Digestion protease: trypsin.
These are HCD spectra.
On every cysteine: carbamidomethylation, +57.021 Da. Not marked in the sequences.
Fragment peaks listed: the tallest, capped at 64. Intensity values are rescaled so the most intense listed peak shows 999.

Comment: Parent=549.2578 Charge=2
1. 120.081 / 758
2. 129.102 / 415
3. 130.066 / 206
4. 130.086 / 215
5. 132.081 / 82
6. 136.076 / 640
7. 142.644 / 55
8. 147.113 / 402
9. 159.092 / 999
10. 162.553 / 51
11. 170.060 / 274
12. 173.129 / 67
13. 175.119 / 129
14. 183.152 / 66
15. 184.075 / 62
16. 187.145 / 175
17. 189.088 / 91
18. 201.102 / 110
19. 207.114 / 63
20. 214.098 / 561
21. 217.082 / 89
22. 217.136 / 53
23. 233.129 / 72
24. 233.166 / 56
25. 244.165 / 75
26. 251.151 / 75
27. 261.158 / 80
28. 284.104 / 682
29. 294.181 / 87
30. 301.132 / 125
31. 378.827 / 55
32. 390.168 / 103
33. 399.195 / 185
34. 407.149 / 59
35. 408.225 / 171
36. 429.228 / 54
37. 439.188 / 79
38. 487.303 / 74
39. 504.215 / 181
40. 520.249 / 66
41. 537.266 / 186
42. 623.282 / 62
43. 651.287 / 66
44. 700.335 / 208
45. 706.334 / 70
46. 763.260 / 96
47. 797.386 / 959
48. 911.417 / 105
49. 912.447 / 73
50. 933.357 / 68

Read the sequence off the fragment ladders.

Precursor: m/z 549.2578; charge: 2+; neutral mass: 1096.501 Da.

y series, read from the C-terminus, starting from water plus a proton (19.018):
y1 147.113: +128.095 = K
y2 294.181: +147.068 = F
y3 408.225: +114.044 = N
y4 537.266: +129.041 = E
y5 700.335: +163.069 = Y
y6 797.386: +97.051 = P
y7 911.417: +114.031 = N
Step from the final y ion to the whole peptide (MH+): 186.09 = W

The peptide matched here is WNPYENFK; its mass is calculated as 1096.498 Da.

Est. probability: 0.99
Labelled peaks:
| m/z | ion |
|---|---|
| 120.081 | F immonium |
| 129.102 | y1-H2O |
| 130.086 | y1-NH3 |
| 136.076 | Y immonium |
| 147.113 | y1 |
| 159.092 | W immonium |
| 284.104 | b2-NH3 |
| 294.181 | y2 |
| 301.132 | b2 |
| 390.168 | int(PYE) |
| 399.195 | y6++ |
| 408.225 | y3 |
| 520.249 | y4-NH3 |
| 537.266 | y4 |
| 700.335 | y5 |
| 797.386 | y6 |
| 911.417 | y7 |